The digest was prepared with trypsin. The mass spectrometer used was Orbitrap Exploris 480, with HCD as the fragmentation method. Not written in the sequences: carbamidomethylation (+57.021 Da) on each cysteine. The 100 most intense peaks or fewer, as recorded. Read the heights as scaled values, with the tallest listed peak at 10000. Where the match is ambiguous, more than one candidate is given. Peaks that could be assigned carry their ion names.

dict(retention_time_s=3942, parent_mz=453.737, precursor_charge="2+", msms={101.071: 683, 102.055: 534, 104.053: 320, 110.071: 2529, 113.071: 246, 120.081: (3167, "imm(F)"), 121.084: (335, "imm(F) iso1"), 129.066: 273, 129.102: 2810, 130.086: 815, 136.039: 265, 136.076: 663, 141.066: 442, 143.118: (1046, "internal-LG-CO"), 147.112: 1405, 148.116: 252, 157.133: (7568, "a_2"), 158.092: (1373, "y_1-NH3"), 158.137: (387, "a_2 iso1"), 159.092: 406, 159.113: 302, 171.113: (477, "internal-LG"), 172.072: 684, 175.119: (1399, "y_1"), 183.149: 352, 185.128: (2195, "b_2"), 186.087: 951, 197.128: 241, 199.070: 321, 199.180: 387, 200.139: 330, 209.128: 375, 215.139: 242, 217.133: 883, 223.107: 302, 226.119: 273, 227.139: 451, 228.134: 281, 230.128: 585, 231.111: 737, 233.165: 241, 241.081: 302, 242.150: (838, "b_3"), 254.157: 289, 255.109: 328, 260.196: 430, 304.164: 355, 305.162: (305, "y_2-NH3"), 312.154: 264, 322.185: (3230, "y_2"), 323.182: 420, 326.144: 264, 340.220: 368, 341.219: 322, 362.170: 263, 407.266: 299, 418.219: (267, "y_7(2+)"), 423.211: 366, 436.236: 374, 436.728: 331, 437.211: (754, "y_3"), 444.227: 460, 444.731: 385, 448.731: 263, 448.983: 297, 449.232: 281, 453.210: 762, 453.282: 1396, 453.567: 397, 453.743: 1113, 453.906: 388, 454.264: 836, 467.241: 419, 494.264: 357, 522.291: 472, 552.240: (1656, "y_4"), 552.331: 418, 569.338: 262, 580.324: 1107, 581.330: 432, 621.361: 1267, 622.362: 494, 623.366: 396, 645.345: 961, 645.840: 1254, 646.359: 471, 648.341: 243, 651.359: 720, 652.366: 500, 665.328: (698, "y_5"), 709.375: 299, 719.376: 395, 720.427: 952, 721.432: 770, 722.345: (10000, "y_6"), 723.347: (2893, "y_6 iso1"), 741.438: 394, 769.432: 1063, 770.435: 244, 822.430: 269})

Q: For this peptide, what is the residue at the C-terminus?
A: Residue: arginine (R).

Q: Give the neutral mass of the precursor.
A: It is 905.459 Da, since (m/z − 1.00728) × 2 gives that value.

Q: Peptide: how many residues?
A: It contains 8 residues.

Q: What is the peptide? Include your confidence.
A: ALGIDDFR
Conf.: very strong

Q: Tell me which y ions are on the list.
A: y1, y2, y3, y4, y5, y6 and y7.

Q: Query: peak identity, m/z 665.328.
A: That's y_5 at m/z 665.328, in other words the last 5 residues (IDDFR), charge 1+.

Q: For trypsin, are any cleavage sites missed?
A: It has none.

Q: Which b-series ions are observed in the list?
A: b2 and b3.